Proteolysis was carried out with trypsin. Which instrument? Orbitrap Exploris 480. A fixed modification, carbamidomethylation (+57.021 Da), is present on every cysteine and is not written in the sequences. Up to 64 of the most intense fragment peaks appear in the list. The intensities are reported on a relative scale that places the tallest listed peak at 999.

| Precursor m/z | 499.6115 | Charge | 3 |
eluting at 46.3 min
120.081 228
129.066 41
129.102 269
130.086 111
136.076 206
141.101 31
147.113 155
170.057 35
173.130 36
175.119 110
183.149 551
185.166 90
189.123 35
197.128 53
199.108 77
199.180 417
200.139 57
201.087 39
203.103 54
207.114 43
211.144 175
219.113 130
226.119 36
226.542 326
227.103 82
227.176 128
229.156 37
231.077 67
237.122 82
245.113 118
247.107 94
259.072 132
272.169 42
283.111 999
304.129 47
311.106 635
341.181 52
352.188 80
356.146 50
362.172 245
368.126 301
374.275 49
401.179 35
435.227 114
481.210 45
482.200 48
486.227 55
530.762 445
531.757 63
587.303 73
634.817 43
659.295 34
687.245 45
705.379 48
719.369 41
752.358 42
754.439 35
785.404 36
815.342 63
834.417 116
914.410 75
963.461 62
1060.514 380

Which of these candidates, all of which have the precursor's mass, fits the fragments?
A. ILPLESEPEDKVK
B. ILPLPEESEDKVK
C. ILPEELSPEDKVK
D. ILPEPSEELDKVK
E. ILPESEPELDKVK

Choice B (ILPLPEESEDKVK). Totals of matched b and y ions: 6 for A, 9 for B, 4 for C, 4 for D and 4 for E.

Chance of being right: 0.99
Annotated peaks: 530.76 y9++, 199.18 a2, 1060.51 y9, 129.10 y1-H2O, 147.11 y1, 227.18 b2, 834.42 y7, 130.09 y1-NH3, 587.30 y10++, 963.46 y8, 356.15 int(PEE), 374.28 y3, 705.38 y6, 687.25 int(PEESED), 229.16 y2-NH3